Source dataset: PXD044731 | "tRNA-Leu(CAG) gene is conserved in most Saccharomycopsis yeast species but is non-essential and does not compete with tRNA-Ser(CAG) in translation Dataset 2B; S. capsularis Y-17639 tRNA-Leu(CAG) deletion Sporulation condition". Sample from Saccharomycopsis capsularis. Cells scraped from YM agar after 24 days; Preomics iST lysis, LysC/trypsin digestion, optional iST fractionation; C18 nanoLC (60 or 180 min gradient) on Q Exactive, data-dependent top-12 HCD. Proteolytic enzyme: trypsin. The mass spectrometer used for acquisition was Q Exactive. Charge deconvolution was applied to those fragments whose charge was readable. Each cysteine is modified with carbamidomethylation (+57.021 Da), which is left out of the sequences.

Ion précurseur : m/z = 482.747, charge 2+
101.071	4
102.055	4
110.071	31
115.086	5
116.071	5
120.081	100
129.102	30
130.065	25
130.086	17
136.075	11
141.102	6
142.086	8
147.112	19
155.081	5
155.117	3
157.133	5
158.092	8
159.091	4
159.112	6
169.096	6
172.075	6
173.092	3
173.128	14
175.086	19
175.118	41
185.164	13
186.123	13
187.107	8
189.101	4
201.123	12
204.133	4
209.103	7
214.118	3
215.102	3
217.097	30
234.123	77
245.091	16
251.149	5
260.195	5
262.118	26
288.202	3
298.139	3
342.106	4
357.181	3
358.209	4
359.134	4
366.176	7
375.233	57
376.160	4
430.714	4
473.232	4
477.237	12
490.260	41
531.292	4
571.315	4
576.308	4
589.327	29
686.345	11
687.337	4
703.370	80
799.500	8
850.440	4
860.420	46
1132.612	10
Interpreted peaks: immonium F = 120.081, y1-NH3 = 158.092, int(SI-CO) = 173.128, y1 = 175.118, int(NV-CO) = 186.123, int(VD-CO) = 187.107, int(SI) = 201.123, int(NV) = 214.118, int(VD) = 215.102, a2 = 234.123, b2-NH3 = 245.091, b2 = 262.118, y2 = 288.202, y3-NH3 = 358.209, b3-NH3 = 359.134, y3 = 375.233, b3 = 376.160, y4-NH3 = 473.232, y4 = 490.260, y5-H2O = 571.315, y5 = 589.327, y6-NH3 = 686.345, y6 = 703.370, y7 = 850.440
First choice: NFNVDSIR [0.99]
Modified residues: none
Elemental formula: C41H65N13O14
Matched intensity: 59%
Bonds covered: 7 of 7
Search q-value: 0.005
Measured neutral mass: 963.479 Da